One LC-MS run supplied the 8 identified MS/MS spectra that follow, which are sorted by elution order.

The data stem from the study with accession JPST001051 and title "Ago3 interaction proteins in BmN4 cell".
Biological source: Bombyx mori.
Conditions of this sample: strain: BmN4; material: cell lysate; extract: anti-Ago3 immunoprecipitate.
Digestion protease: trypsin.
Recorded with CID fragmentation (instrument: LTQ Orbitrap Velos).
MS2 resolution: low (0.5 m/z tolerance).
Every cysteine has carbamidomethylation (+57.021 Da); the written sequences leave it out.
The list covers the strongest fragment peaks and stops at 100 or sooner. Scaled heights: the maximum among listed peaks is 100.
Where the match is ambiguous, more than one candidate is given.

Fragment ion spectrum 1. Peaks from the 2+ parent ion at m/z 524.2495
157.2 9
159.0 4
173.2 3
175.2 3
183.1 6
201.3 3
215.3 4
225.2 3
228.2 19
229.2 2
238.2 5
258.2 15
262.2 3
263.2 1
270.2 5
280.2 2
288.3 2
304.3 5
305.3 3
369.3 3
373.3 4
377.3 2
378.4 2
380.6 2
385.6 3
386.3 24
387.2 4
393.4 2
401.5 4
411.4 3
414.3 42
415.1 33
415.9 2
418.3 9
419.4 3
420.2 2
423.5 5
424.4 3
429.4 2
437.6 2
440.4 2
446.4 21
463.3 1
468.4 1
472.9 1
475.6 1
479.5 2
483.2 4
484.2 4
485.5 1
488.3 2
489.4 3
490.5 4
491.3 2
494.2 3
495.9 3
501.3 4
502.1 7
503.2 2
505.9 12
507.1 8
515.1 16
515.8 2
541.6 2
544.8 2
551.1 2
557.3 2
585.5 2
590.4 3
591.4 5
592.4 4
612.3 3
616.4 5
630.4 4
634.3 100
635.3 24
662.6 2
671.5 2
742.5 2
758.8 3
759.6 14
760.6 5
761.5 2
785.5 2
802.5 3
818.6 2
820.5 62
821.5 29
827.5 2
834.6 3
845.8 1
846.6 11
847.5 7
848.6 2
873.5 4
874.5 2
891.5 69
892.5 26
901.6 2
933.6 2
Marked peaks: 175.2 y1 +R, 304.3 y2 +E, 418.3 y3 +N, 634.3 y5 +DT, 820.5 y6 +W, 891.5 y7 +A, 446.4 y7^2+, 157.2 b2 +GV, 228.2 b3 +A, 414.3 b4 +W, 630.4 b6 +DT, 616.4 y5-H2O, 612.3 b6-H2O, 386.3 a4, 515.1 precursor-H2O^2+, 419.4 y3 13C, 635.3 y5 13C, 821.5 y6 13C, 892.5 y7 13C
Plausible peptides: {"GVAWDTNER": "90%"}

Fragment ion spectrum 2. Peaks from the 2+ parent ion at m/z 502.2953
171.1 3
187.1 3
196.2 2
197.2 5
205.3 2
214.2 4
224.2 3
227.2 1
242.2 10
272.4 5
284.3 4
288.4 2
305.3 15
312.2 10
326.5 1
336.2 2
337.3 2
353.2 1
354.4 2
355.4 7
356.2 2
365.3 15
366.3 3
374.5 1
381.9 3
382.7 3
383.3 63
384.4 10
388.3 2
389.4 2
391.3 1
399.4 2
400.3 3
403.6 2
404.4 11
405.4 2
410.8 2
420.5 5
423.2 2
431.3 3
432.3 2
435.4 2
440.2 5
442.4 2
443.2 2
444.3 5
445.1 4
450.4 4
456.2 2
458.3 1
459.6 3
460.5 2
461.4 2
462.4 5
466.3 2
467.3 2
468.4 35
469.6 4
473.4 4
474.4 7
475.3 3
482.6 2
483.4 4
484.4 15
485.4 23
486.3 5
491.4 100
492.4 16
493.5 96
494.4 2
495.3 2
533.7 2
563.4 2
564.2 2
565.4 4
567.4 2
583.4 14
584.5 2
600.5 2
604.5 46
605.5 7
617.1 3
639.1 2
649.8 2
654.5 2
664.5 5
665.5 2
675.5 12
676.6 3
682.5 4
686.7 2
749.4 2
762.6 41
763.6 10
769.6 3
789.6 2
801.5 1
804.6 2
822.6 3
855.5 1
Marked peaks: 305.3 y3 +SAK, 404.4 y4 +V, 491.4 y5 +S, 604.5 y6 +L, 675.5 y7 +A, 762.6 y8 +S, 242.2 b2 +QL, 400.3 b4 +SA, 473.4 y5-H2O, 474.4 y5-NH3, 224.2 b2-H2O, 312.2 b3-NH3, 383.3 b4-NH3, 495.3 b5-H2O, 583.4 b6-NH3, 682.5 b7-NH3, 214.2 a2, 485.4 a5, 493.5 precursor-H2O^2+, 384.4 b4-NH3 13C, 405.4 y4 13C, 492.4 y5 13C, 584.5 b6-NH3 13C, 605.5 y6 13C, 676.6 y7 13C, 763.6 y8 13C
Plausible peptides: {"QLSALSVSAK": "98%"}

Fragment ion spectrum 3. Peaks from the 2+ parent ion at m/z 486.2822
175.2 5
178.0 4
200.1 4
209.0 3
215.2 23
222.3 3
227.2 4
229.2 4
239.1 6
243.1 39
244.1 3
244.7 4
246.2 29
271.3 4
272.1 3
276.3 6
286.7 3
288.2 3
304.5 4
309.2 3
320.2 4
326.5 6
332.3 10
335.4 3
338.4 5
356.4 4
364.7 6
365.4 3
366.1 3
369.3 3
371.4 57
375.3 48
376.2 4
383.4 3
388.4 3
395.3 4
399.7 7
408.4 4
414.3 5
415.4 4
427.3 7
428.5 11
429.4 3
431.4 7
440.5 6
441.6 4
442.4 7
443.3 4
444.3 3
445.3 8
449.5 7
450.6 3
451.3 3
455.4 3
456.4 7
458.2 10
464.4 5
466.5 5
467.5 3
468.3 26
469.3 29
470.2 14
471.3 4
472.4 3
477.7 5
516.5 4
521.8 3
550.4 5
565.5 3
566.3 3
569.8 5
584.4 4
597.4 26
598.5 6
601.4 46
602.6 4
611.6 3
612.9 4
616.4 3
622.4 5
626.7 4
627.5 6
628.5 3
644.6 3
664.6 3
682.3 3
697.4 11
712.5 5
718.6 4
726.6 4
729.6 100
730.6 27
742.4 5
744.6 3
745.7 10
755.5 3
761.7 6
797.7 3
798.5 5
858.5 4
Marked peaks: 175.2 y1 +R, 246.2 y2 +A, 375.3 y3 +E, 601.4 y5 +LI, 729.6 y6 +Q, 858.5 y7 +E, 243.1 b2 +IE, 371.4 b3 +Q, 597.4 b5 +LI, 229.2 y2-NH3, 584.4 y5-NH3, 215.2 a2, 376.2 y3 13C, 598.5 b5 13C, 730.6 y6 13C
Plausible peptides: {"IEQLIEAR": "99%"}

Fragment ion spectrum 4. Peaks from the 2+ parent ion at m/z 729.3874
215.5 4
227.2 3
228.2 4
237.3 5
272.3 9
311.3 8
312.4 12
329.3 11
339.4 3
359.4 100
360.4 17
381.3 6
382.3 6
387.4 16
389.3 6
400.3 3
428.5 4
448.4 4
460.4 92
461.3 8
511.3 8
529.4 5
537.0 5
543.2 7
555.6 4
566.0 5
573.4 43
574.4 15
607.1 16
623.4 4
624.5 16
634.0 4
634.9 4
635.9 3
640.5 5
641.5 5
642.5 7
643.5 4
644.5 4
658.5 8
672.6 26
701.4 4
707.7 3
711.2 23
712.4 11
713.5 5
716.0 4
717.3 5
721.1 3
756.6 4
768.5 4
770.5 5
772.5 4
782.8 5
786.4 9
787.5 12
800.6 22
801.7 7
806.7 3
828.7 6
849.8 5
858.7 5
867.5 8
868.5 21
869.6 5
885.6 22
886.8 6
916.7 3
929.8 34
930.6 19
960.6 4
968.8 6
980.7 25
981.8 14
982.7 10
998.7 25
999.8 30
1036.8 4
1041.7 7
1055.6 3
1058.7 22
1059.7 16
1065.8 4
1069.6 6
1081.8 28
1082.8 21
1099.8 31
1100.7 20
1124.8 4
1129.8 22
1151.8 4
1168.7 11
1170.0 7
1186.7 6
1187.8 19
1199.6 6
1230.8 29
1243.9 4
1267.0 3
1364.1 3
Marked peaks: 272.3 y2 +PR, 359.4 y3 +S, 460.4 y4 +T, 573.4 y5 +L, 672.6 y6 +V, 800.6 y7 +Q, 929.8 y8 +E, 1058.7 y9 +E, 1129.8 y10 +A, 1230.8 y11 +T, 329.3 b3 +LNT, 400.3 b4 +A, 529.4 b5 +E, 658.5 b6 +E, 786.4 b7 +Q, 885.6 b8 +V, 998.7 b9 +L, 1099.8 b10 +T, 1186.7 b11 +S, 1041.7 y9-NH3, 607.1 y11-H2O^2+, 311.3 b3-H2O, 312.4 b3-NH3, 382.3 b4-H2O, 511.3 b5-H2O, 640.5 b6-H2O, 768.5 b7-H2O, 867.5 b8-H2O, 868.5 b8-NH3, 980.7 b9-H2O, 1081.8 b10-H2O, 1168.7 b11-H2O, 360.4 y3 13C, 461.3 y4 13C, 574.4 y5 13C, 801.7 y7 13C, 869.6 b8-NH3 13C, 930.6 y8 13C, 981.8 b9-H2O 13C, 1059.7 y9 13C, 1082.8 b10-H2O 13C, 1100.7 b10 13C
Plausible peptides: {"LNTAEEQVLTSPR": "99%"}

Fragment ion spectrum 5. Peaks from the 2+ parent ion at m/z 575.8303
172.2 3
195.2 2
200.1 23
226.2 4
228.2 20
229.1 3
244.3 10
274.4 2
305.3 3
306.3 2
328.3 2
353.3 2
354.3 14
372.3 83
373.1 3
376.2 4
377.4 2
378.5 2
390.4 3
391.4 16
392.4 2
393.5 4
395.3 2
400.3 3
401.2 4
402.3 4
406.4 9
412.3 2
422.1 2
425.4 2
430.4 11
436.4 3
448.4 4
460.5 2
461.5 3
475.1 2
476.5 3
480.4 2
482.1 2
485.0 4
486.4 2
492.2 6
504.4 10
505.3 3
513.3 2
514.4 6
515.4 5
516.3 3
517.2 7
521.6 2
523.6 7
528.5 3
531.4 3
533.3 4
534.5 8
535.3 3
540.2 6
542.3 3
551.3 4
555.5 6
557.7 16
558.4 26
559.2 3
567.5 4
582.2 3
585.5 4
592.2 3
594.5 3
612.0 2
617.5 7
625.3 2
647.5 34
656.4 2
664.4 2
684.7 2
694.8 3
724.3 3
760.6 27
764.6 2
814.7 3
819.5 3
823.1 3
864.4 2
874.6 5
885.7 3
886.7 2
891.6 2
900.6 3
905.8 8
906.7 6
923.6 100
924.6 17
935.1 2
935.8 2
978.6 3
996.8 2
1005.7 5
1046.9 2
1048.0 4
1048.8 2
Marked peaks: 305.3 y3 +GTK, 406.4 y4 +T, 534.5 y5 +Q, 647.5 y6 +I, 760.6 y7 +I, 923.6 y8 +Y, 228.2 b2 +NI, 391.4 b3 +Y, 504.4 b4 +I, 617.5 b5 +I, 486.4 b4-H2O, 885.7 b8-H2O, 200.1 a2, 476.5 a4, 392.4 b3 13C, 505.3 b4 13C, 535.3 y5 13C, 924.6 y8 13C
Plausible peptides: {"NIYIIQTGTK": "99%"}

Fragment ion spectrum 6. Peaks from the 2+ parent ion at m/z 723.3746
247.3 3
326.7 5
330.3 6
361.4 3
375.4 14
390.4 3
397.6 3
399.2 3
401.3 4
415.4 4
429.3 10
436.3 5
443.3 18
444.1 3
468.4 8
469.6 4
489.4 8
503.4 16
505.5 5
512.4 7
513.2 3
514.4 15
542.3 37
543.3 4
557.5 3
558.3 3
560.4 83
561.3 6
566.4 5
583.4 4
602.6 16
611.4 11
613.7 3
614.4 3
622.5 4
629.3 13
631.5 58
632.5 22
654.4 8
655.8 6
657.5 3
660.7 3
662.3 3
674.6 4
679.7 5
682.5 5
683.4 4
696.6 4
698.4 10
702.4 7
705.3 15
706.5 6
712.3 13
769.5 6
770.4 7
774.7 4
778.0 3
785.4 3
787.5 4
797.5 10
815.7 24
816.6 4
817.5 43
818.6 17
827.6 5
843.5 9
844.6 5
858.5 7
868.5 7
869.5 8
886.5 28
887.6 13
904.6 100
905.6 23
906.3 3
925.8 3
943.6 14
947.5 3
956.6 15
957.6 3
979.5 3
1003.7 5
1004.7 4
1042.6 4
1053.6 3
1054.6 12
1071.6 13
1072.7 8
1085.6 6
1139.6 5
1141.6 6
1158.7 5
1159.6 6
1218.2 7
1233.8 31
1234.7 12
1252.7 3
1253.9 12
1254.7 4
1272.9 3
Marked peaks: 375.4 y3 +SIR, 503.4 y4 +Q, 560.4 y5 +G, 631.5 y6 +A, 817.5 y7 +W, 904.6 y8 +S, 1003.7 y9 +V, 1233.8 y11 +DD, 443.3 b4, 542.3 b5 +V, 629.3 b6 +S, 886.5 b8 +WA, 943.6 b9 +G, 1071.6 b10 +Q, 1158.7 b11 +S, 614.4 y6-NH3, 611.4 b6-H2O, 797.5 b7-H2O, 868.5 b8-H2O, 1053.6 b10-H2O, 1054.6 b10-NH3, 1141.6 b11-NH3, 415.4 a4, 514.4 a5, 787.5 a7, 858.5 a8, 444.1 b4 13C, 543.3 b5 13C, 561.3 y5 13C, 632.5 y6 13C, 818.6 y7 13C, 887.6 b8 13C, 905.6 y8 13C, 1004.7 y9 13C, 1072.7 b10 13C, 1234.7 y11 13C
Plausible peptides: {"VIDDVSWAGQSIR": "99%"}

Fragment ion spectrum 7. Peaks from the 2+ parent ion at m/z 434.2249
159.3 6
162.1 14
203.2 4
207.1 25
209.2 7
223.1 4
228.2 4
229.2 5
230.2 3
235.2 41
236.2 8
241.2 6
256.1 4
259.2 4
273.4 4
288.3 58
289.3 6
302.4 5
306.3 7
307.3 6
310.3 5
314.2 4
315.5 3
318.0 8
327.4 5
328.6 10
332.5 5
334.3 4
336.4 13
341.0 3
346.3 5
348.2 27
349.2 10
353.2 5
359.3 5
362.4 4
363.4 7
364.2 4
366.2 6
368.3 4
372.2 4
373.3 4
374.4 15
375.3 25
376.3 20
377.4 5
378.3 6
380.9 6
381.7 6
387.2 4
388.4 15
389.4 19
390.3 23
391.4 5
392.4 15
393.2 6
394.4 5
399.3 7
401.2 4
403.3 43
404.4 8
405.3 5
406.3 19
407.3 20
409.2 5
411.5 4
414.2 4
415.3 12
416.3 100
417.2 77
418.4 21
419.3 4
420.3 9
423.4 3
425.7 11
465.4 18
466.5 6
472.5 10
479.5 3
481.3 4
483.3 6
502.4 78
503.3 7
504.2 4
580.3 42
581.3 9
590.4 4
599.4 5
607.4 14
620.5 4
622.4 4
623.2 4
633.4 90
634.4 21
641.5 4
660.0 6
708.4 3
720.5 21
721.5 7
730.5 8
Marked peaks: 288.3 y2 +IR, 403.3 y3 +D, 502.4 y4 +V, 633.4 y5 +M, 720.5 y6 +S, 235.2 b2 +FS, 366.2 b3 +M, 465.4 b4 +V, 580.3 b5 +D, 348.2 b3-H2O, 207.1 a2, 404.4 y3 13C, 466.5 b4 13C, 503.3 y4 13C, 581.3 b5 13C, 634.4 y5 13C, 721.5 y6 13C
Plausible peptides: {"FSMVDIR": "95%"}

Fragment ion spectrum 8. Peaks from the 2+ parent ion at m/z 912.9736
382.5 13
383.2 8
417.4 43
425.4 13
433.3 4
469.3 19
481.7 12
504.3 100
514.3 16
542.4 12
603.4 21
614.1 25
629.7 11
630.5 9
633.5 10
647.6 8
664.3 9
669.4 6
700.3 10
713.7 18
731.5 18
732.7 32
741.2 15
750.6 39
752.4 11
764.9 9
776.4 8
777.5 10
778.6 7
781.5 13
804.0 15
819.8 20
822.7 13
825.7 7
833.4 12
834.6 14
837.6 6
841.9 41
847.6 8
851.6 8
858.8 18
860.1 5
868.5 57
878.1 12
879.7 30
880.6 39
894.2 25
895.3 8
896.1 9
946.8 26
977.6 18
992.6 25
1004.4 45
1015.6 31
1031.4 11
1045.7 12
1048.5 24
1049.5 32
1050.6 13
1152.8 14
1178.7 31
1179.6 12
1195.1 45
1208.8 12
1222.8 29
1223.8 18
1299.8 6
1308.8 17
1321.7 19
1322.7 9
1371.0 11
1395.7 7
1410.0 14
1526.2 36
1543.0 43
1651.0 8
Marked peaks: 417.4 y3 +IER, 504.3 y4 +S, 603.4 y5 +V, 750.6 y6 +F, 879.7 y7 +E, 992.6 y8 +I, 1049.5 y9 +G, 1178.7 y10 +E, 647.6 b6, 776.4 b7 +E, 833.4 b8 +G, 1222.8 b11 +IEF, 1321.7 b12 +V, 1651.0 b15 +SIE, 1050.6 y9 13C, 1179.6 y10 13C, 1223.8 b11 13C, 1322.7 b12 13C
Plausible peptides: {"LAVFSEEGIEFVSIER": "99%"}